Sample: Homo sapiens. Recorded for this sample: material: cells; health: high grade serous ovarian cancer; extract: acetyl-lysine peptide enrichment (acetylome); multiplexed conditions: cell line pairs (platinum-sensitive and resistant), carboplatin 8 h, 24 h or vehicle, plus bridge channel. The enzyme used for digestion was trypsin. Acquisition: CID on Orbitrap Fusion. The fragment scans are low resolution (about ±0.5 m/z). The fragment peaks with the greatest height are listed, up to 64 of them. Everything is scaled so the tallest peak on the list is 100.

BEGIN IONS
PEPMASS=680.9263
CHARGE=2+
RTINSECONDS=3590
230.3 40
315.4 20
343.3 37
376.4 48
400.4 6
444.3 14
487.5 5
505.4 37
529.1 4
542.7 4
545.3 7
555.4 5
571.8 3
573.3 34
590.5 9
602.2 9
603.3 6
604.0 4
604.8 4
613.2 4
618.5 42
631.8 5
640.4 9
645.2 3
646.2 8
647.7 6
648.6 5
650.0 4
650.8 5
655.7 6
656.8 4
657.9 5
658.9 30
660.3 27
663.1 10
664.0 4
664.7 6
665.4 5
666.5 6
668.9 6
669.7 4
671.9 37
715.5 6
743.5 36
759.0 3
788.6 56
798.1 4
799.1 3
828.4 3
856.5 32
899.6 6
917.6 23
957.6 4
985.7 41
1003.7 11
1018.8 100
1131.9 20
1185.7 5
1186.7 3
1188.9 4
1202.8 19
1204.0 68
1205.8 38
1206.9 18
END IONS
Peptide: [TMT6plex]-ITEK[Acetyl]LEK[TMT6plex]
Certainty: almost certain
PTMs: a TMT 6/10/11-plex tag on the N-terminus, acetylation on K4 and a TMT 6/10/11-plex tag on K7
Formula: C56[13C]8H111N11[15N]2O18
Calculated monoisotopic mass: 1359.8379 Da
Intensity explained: 57%
Protein match: SWI/SNF-related matrix-associated actin-dependent regulator of chromatin subfamily A member 4 (SMARCA4, P51532)
Taxon: Homo sapiens
Order not fixed by the main ion series: none
Ion assignments: 376.4: y1, 505.4: y2, 618.5: y3, 788.6: y4, 917.6: y5, 1018.8: y6, 343.3: b1, 444.3: b2, 573.3: b3, 743.5: b4, 856.5: b5, 985.7: b6, 487.5: y2-18, 899.6: y5-18, 555.4: b3-18, 315.4: a1, 545.3: a3, 715.5: a4, 957.6: a6, 671.9: precursor-18^2+